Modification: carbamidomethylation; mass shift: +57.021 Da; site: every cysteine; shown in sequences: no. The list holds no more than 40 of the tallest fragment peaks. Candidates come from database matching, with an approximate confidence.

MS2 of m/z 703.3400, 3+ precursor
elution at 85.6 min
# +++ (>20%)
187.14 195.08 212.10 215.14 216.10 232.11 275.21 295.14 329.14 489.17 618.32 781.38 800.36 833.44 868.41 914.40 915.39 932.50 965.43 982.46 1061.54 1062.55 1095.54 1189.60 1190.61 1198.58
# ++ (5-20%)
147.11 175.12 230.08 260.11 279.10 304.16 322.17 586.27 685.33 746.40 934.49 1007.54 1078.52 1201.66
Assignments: 982.46 -> y8, 1095.54 -> y9, 187.14 -> TI-CO internal, 868.41 -> y7, 914.40 -> b8, 965.43 -> y8-NH3, 295.14 -> b3-H2O, 489.17 -> CVND internal, 215.14 -> TI internal, 781.38 -> y6, 232.11 -> CV-CO internal, 275.21 -> y2, 195.08 -> b2-NH3, 618.32 -> y5, 212.10 -> b2, 329.14 -> VND internal, 1078.52 -> y9-NH3, 586.27 -> b5, 685.33 -> b6, 147.11 -> y1, 230.08 -> ND internal, 260.11 -> CV internal
ID: NPTICVNDVINSYNNDKK - 0.98
Mods: only the fixed ones; Chemical formula: C88H142N26O32S; Monoisotopic mass: 2107.0004 Da; Error: -1.1 ppm; Share of listed intensity explained: 56%; Backbone bonds with an ion: 11 of 17; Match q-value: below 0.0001; Protein match: HLCS (MEDL_61780, A0A8S3V5B8); Protein positions: 70-87; Organism: Mytilus edulis; Residues whose order the peaks leave open: N1-P2, T3-C5, N7-D8, N14-D16

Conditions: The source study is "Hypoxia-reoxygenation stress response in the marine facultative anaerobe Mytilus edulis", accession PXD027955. Sampled organism(s): Mytilus edulis. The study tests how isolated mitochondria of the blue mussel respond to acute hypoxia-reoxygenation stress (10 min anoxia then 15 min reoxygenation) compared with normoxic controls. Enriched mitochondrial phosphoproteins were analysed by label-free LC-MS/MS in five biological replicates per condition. Experimental condition: material: digestive gland mitochondria; extract: phosphoprotein enrichment; treatment: hypoxia-reoxygenation (10 min anoxia, 15 min reoxygenation). The peptides come from proteins digested with trypsin. For these measurements the instrument was Q Exactive.